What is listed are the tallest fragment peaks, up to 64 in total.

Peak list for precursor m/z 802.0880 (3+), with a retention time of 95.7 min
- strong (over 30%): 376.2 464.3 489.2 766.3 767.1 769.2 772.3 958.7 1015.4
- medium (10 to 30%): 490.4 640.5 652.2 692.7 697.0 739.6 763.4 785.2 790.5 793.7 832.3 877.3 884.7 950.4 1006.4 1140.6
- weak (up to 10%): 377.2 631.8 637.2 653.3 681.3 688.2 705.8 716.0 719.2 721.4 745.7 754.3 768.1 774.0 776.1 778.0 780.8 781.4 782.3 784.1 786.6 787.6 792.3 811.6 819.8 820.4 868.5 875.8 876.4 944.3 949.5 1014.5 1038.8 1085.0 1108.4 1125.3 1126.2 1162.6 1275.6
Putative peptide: LFTFQFNNLGNNDINYIK(tmt) (0.99)
Molecular formula: C109[13C]4H167N26[15N]O31 | Calculated monoisotopic mass: 2403.2426 Da | Precursor mass error: -0.2 ppm | Matched intensity: 46% | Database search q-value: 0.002 | Neutral mass: 2403.242 Da | Stretches of unproven order: L1-Q5, N7-L9, G10-N12
Peak assignments:
376.2 y1
377.2 y1 iso1
489.2 y2
490.4 y2 iso1
637.2 b5
640.5 y9^2
652.2 y3
653.3 y3 iso1
697.0 y10^2 or b12-H2O^2
705.8 b12^2
763.4 b13^2
766.3 y4
784.1 b6
819.8 b14^2
877.3 b15^2
884.7 y13^2
949.5 b16-H2O^2
958.7 b16^2
1015.4 b17^2
1125.3 b9
1126.2 b9 iso1

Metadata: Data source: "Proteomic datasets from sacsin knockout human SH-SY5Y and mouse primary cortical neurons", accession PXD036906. Sample source (organism): Mus musculus. Digestion protease: trypsin. The fragments were produced by CID. Fragments were measured at unit resolution, so match them within 0.5 m/z.